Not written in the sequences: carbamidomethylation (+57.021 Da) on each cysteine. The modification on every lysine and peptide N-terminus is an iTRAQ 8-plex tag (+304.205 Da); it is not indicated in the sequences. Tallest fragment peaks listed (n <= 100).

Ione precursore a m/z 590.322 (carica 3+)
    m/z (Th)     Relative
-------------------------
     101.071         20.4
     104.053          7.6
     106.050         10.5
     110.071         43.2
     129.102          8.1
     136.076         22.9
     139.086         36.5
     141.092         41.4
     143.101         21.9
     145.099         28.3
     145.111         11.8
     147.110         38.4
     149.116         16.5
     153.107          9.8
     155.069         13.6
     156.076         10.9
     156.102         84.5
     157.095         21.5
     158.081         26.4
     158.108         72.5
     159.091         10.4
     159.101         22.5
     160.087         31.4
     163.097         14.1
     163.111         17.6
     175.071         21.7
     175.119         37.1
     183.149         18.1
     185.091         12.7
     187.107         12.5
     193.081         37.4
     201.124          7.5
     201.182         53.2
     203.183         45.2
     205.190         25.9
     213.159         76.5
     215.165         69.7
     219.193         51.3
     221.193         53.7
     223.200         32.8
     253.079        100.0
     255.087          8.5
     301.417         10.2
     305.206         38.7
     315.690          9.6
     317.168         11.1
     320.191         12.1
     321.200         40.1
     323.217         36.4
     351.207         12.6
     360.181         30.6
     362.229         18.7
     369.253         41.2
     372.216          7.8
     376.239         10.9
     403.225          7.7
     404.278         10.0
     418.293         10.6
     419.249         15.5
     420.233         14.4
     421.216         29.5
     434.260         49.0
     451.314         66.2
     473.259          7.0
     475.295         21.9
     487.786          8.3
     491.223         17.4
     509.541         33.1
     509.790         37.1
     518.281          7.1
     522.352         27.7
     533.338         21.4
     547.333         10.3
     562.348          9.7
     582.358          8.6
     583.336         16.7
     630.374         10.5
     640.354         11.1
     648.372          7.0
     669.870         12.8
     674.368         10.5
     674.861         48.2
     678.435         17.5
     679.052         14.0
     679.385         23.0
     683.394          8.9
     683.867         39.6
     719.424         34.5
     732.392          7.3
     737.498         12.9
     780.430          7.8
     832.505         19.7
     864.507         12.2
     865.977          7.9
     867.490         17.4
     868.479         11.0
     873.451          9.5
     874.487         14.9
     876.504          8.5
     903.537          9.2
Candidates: {"KPDTDGGSPISS": "85%"}
PTMs: only the fixed ones
Chemical formula: C61[13C]14H125N19[15N]2O27
Explained intensity: 12%
Backbone bonds with an ion: 8 of 11
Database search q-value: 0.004
Species: Penaeus vannamei
Observed mass: 1767.944 Da
Peptide ends: one end was not made by the enzyme
Labelled peaks: 106.050 [y1]; 193.081 [y2]; 403.225 [y4]; 737.498 [b1]; 369.253 [b1++]; 475.295 [b3++]; 583.336 [b5++]; 640.354 [b7++]; 683.867 [b8++]; 732.392 [b9++]; 175.071 [y2-H2O]; 674.861 [b8-H2O++]; 780.430 [b10-NH3++]

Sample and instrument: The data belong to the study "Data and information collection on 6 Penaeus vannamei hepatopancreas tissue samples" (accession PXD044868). The sample originates from Penaeus vannamei. Recorded for this sample: material: hepatopancreas; treatment: white spot syndrome virus infection; time: 12 h post infection. Proteins were subjected to digestion with trypsin. The measurements were made on Q Exactive HF.